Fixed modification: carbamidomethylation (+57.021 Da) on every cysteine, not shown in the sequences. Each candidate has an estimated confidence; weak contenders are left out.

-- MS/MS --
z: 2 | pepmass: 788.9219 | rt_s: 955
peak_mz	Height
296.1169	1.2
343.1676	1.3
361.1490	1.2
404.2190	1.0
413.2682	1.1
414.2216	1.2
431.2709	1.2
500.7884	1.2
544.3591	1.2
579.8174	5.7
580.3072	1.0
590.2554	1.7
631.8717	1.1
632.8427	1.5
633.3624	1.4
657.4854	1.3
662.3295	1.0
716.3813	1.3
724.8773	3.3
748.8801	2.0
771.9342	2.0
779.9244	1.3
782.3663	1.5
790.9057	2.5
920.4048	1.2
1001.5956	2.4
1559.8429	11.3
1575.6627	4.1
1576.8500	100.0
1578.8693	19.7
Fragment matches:
431.2709  y3 +QKR
544.3591  y4 +L
724.8773  y13++
920.4048  b9
579.8174  y10-NH3++
779.9244  p-H2O++
Best candidate: KADSSSTQDILQKR (0.90)
PTMs: none | Calculated monoisotopic mass: 1575.8216 Da | Backbone bonds with an ion: 4 of 13 | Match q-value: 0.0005

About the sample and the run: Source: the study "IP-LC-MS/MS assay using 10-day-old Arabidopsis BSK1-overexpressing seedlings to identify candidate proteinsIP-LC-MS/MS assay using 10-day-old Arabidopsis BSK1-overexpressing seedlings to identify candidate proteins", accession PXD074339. In terms of species, the sample is from Arabidopsis thaliana. The sample: material: seedlings; time: 10 days; extract: anti-GFP immunoprecipitation. Enzyme used for proteolysis: trypsin. Setup: timsTOF Pro, CID.